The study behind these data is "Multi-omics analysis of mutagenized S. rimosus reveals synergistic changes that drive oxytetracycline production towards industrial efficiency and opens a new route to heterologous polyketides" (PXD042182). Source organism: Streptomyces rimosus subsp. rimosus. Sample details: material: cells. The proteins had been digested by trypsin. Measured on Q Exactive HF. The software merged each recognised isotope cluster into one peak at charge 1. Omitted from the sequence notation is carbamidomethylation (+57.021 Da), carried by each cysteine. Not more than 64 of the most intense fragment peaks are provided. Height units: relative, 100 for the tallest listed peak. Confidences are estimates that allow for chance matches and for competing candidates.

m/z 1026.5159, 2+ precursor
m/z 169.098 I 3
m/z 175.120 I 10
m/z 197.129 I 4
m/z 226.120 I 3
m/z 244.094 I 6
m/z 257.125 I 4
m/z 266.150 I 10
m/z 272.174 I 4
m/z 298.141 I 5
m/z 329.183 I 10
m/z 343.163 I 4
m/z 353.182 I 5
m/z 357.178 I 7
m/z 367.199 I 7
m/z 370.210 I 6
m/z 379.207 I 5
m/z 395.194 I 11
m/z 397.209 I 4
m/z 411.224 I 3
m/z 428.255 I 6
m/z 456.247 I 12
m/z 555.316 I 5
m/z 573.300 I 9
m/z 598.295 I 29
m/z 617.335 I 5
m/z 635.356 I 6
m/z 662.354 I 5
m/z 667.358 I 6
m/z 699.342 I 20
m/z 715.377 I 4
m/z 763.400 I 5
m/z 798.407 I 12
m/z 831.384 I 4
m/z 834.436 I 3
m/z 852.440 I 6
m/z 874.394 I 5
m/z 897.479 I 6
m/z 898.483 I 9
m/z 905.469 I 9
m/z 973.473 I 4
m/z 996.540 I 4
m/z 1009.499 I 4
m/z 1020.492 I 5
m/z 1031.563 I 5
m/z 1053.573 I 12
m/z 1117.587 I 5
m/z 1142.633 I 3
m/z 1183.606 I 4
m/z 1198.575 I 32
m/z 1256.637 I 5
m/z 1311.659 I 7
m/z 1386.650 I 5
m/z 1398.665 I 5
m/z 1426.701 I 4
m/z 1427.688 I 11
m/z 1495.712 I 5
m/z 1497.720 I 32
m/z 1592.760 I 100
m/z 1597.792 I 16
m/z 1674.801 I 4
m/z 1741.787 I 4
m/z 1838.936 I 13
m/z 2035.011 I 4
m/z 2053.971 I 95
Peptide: AGDIVVADEEGVVVTPGPGDR
Conf.: 0.99
Elemental formula: C87H142N24O33
Precursor mass error: +0.1 ppm
Explained intensity: 28%
Bonds covered: 12 of 20
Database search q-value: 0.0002
Source protein: Putative 4-hydroxy-4-methyl-2-oxoglutarate aldolase (proA1, A0ABY3YV74)
Position in protein: 147-167
Taxon: Streptomyces rimosus
Explained peaks: y1 = 175.120, y6 = 598.295, y7 = 699.342, y8 = 798.407, y9 = 897.479, y10 = 996.540, y11 = 1053.573, y13 = 1311.659, y15 = 1497.720, b3 = 244.094, b4 = 357.178, b5 = 456.247, b6 = 555.316, a4 = 329.183, a5 = 428.255, TPGP internal = 353.182